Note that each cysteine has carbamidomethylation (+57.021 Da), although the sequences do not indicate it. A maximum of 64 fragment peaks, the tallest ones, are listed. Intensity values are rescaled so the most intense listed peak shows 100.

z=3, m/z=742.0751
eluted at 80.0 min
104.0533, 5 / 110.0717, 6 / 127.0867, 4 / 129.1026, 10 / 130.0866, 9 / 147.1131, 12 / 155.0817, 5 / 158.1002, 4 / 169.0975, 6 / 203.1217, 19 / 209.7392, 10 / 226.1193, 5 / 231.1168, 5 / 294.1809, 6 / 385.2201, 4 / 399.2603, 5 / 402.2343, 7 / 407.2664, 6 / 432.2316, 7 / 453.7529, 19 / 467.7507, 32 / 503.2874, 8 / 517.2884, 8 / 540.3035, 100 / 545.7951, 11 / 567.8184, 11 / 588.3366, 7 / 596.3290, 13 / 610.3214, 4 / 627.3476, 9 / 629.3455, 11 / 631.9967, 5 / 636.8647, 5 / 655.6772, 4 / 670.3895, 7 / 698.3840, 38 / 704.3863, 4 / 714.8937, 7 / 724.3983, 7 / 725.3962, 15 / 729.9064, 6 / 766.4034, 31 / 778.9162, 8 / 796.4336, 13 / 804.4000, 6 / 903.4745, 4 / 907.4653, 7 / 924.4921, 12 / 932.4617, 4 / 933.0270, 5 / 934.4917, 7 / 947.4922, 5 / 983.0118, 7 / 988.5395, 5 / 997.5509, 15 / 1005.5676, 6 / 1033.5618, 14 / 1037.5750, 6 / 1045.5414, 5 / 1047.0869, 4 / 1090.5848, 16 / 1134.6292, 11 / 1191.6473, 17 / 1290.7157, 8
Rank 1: MVELRHPAVGPIQAHQEALK [99%]
PTMs: none
Chemical formula: C98H162N30O27S
Theoretical neutral mass: 2223.1946 Da
Mass error: +4.0 ppm
Explained intensity: 58%
Bonds covered: 17 of 19
Peak labels: imm. M at 104.0533, imm. H at 110.0717, GP-CO internal at 127.0867, y1-H2O at 129.1026, y1-NH3 at 130.0866, y1 at 147.1131, GP internal at 155.0817, PA internal at 169.0975, a2 at 203.1217, b2 at 231.1168, b7++ at 432.2316, b8++ at 467.7507, b9++ at 517.2884, b10++ at 545.7951, y10++ at 567.8184, y5 at 588.3366, y11++ at 596.3290, b5 at 629.3455, b13++ at 714.8937, y6 at 725.3962, y14++ at 729.9064, b6 at 766.4034, y7 at 796.4336, y8-NH3 at 907.4653, y8 at 924.4921, y17++ at 933.0270, b8 at 934.4917, b17++ at 947.4922, b18++ at 983.0118, y18-H2O++ at 988.5395, y18++ at 997.5509, a9 at 1005.5676, b9 at 1033.5618, y9 at 1037.5750, y19++ at 1047.0869, b10 at 1090.5848, y10 at 1134.6292, y11 at 1191.6473, y12 at 1290.7157

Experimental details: The sample was sourced from Homo sapiens. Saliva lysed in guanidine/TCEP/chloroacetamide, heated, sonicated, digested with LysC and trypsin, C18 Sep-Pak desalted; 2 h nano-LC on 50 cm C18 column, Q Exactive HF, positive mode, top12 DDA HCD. Conditions of this sample: material: stimulated saliva; extract: LysC and trypsin digest; method: nano-LC C18 reversed phase, Q Exactive HF, top12 DDA HCD. For digestion, trypsin was used. Dissociation method: HCD.